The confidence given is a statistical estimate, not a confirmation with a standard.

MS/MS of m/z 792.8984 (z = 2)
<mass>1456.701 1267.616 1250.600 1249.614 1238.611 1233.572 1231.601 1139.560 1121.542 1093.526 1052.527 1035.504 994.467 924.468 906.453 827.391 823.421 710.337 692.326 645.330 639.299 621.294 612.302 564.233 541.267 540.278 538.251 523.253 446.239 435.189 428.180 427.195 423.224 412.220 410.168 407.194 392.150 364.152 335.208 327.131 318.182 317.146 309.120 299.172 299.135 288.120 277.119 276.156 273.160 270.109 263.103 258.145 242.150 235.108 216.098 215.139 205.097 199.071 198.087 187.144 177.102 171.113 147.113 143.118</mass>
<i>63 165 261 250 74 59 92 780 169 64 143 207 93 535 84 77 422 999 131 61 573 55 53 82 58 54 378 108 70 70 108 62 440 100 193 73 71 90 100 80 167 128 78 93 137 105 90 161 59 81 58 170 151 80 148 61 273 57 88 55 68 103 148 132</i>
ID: FGIQSQTIATDFEK
Reliability: 99%
Modifications: none
Elemental formula: C71H109N17O24
Error: -0.6 ppm
Share of listed intensity explained: 81%
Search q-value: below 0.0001
Protein match: Proteasome subunit beta (g.23725, A0A1B6GER5)
Protein positions: 28-41
Residues whose order the peaks leave open: F1-G2
What each peak is: int GI-CO at 143.118 | y1 at 147.113 | int GI at 171.113 | a2 at 177.102 | int TI-CO at 187.144 | int QS-H2O at 198.087 | b2 at 205.097 | int TI at 215.139 | int QS at 216.098 | int DF-CO at 235.108 | int IQ at 242.150 | y2-H2O at 258.145 | int DF at 263.103 | int ATD-H2O at 270.109 | y2 at 276.156 | int FE at 277.119 | int ATD at 288.120 | int SQT-H2O at 299.135 | int GIQ at 299.172 | int SQT at 317.146 | b3 at 318.182 | int TDF at 364.152 | y3 at 423.224 | int ATDF at 435.189 | b4 at 446.239 | y4 at 538.251 | y5-H2O at 621.294 | y5 at 639.299 | y6-H2O at 692.326 | y6 at 710.337 | y7 at 823.421 | y8-H2O at 906.453 | y8 at 924.468 | y9-NH3 at 1035.504 | y9 at 1052.527 | y10-H2O at 1121.542 | y10 at 1139.560 | y11-H2O at 1249.614 | y11-NH3 at 1250.600 | y11 at 1267.616

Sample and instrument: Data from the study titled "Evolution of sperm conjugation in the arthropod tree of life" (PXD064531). Experimental condition: organism: Cuerna striata; material: spermatostyles (pooled from several males); extract: SDS-PAGE gel slice, in-gel tryptic digest; fraction: gel slice 3. Digestion was done with trypsin. These spectra were measured on Orbitrap Fusion Lumos.